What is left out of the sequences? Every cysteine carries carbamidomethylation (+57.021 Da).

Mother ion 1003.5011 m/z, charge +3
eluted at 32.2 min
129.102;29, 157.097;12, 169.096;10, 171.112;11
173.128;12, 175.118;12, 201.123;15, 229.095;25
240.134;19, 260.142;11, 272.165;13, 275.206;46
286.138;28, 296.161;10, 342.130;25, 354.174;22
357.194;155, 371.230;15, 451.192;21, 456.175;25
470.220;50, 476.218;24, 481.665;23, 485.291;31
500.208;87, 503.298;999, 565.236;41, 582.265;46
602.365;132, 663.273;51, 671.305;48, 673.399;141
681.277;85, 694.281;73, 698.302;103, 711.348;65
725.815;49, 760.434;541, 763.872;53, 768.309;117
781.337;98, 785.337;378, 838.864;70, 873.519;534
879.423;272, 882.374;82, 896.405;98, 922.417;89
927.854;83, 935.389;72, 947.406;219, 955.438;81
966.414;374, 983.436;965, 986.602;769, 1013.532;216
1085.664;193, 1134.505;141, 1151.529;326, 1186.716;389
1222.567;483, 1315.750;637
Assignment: SPTPSSNNPTPAANNNEETVILSAVPMKK
Assignment confidence: fairly high
PTMs: none; Intensity explained: 81%; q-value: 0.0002; Neutral mass: 3007.481 Da; Stretches of unproven order: S1-T3, P4-S5, S6-N8, P9-T10, P11-A12, N14-E17, P26-M27
What each peak is:
ion	m/z
y1-H2O	129.102
a2	157.097
int(PA)	169.096
int(AV)	171.112
int(TV-CO)	173.128
int(TV)	201.123
int(PAA)	240.134
int(MK)	260.142
y2	275.206
b3	286.138
int(PTP)	296.161
int(PAAN)	354.174
int(PMK)	357.194
b5	470.220
y9-NH3++	485.291
int(PSSNN)	500.208
y4	503.298
y5	602.365
y6	673.399
y7	760.434
b8-NH3	768.309
b8	785.337
y8	873.519
a10	955.438
b10-NH3	966.414
b10	983.436
y9	986.602
y19++	1013.532
y10	1085.664
b12-NH3	1134.505
b12	1151.529
y11	1186.716
b13	1222.567
y12	1315.750

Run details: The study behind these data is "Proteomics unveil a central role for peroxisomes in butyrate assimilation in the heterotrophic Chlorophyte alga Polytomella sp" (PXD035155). The sample material stems from Polytomella sp. SAG 198.80. Sample details: strain: SAG 198.80; material: cells; medium: HBP medium with butyrate (1 gC/L); time: exponential growth phase. The digesting enzyme was trypsin. The experiment used Q Exactive HF as its mass spectrometer.